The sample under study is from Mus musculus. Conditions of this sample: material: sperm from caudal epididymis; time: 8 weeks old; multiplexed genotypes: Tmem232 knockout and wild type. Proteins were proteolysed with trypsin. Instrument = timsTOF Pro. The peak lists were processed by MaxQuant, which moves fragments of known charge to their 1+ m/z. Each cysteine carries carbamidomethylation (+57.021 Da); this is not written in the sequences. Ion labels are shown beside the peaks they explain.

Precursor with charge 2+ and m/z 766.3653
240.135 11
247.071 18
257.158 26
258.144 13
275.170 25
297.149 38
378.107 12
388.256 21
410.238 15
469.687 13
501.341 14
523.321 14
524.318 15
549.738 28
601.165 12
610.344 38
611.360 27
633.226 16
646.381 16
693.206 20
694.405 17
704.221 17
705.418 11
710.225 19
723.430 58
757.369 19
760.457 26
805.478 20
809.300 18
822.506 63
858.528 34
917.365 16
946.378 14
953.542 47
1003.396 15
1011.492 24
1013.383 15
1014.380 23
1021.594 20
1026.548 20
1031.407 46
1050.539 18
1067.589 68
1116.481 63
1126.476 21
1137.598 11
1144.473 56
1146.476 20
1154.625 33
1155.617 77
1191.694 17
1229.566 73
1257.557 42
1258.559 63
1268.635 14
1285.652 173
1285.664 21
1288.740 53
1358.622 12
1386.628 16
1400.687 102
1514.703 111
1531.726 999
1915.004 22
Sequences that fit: no reliable match